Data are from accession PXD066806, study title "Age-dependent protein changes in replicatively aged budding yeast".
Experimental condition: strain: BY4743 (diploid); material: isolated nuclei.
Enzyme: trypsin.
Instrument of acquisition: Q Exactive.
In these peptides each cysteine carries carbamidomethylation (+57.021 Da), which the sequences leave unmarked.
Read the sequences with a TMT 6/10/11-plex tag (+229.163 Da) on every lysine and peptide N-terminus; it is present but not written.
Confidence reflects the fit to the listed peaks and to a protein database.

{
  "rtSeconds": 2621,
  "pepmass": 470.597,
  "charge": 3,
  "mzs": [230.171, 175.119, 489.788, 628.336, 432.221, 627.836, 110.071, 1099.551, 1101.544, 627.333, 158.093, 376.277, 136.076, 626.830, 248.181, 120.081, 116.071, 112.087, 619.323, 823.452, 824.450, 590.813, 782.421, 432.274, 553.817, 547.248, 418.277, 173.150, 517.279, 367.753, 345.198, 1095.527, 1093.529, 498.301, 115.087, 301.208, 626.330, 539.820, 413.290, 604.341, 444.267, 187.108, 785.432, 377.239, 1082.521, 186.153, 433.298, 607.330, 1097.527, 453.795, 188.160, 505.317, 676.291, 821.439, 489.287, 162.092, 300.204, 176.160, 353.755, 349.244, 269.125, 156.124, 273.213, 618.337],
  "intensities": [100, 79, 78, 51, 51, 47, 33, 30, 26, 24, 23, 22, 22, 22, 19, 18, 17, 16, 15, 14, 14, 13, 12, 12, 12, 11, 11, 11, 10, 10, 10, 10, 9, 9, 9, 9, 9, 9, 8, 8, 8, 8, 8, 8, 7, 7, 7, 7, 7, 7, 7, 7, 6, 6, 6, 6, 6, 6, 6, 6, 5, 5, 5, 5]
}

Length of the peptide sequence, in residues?
7 residues in total.

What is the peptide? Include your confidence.
  FKEDQER, probability 0.99

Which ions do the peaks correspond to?
175.119 (y1), 432.221 (y3), 547.248 (y4), 676.291 (y5), 517.279 (y6++), 377.239 (b1), 367.753 (b2++), 432.274 (b3++), 489.788 (b4++), 553.817 (b5++), 618.337 (b6++), 158.093 (y1-NH3), 349.244 (a1), 112.087 (immonium R-NH3), 120.081 (immonium F), 230.171 (whole tag)